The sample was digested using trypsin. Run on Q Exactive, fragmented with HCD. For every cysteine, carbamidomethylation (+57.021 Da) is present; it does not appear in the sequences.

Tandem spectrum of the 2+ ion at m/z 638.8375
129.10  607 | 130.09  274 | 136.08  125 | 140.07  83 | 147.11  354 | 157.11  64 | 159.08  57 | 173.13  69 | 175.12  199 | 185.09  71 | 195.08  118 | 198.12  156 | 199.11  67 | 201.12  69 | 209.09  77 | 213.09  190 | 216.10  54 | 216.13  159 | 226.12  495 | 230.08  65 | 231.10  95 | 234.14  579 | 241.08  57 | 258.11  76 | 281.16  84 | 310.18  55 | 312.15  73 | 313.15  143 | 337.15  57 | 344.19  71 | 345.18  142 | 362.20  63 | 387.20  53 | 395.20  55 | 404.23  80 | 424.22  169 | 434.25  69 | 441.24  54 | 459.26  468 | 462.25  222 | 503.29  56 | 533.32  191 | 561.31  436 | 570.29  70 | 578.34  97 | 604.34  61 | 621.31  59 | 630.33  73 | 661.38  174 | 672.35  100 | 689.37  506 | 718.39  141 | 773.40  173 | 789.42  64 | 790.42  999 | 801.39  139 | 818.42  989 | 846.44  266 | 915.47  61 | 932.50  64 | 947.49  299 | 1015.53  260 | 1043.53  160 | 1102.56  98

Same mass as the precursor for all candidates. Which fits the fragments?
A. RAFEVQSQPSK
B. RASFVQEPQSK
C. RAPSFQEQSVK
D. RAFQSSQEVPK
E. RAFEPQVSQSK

Selected: B, RASFVQEPQSK. Ion types: b and y; matched: 5 for A, 11 for B, 2 for C, 1 for D and 5 for E.

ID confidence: high, 99%
Peak annotations: y1-H2O 129.10 | y1-NH3 130.09 | y1 147.11 | int(AS) 159.08 | int(PQ-CO) 198.12 | int(QS) 216.10 | y2-H2O 216.13 | int(PQ) 226.12 | y2 234.14 | int(QE) 258.11 | b5^2 281.16 | int(PQS) 313.15 | y3-H2O 344.19 | y3-NH3 345.18 | y3 362.20 | a4 434.25 | y4-H2O 441.24 | y4 459.26 | b4 462.25 | a5 533.32 | b5 561.31 | y5-H2O 570.29 | precursor-NH3^2 630.33 | a6 661.38 | b6-NH3 672.35 | b6 689.37 | a7 790.42 | b7-NH3 801.39 | b7 818.42 | b8 915.47 | a9 1015.53 | b9 1043.53 | y10-H2O 1102.56